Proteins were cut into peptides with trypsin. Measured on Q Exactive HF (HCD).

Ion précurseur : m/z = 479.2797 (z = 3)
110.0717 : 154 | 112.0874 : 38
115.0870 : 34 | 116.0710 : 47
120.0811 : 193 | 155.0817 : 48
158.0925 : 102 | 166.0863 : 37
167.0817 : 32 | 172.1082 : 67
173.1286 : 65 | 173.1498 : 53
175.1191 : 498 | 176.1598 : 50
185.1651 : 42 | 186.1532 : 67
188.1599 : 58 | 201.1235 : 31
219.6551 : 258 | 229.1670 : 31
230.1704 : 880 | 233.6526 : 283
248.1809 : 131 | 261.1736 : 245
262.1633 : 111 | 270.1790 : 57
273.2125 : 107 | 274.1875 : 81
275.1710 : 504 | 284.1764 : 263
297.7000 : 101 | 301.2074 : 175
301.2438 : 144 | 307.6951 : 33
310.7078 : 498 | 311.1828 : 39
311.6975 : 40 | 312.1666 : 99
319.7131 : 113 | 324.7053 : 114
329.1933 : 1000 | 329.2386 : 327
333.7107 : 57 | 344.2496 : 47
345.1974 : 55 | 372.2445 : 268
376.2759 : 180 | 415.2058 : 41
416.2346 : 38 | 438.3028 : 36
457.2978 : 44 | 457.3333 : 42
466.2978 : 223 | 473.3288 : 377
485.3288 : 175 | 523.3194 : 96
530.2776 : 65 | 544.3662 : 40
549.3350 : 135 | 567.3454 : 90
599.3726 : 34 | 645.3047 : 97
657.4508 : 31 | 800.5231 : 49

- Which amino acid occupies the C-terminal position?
  That is arginine (R).

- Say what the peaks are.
  * 175.12 = y1 +R
* 329.19 = y3 +PG
* 329.24 = b1 +(tmt)-V
* 466.30 = b2 +H
* 233.65 = b2(2+)
* 567.35 = b3 +T
* 284.18 = b3(2+)
* 333.71 = b4(2+) +V
* 158.09 = y1-17
* 311.18 = y3-18
* 312.17 = y3-17
* 549.34 = b3-18
* 275.17 = b3-18(2+)
* 324.71 = b4-18(2+)
* 301.24 = a1
* 438.30 = a2
* 155.08 = internal-PG
* 173.13 = internal-TV-28
* 201.12 = internal-TV
* 110.07 = imm. H
* 112.09 = imm. R-17
* 230.17 = intact tag

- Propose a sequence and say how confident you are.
    (tmt)-VHTVVLNDPGR (almost certain)

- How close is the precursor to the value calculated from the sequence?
  Theory gives m/z 479.2788; the error is then +1.9 ppm.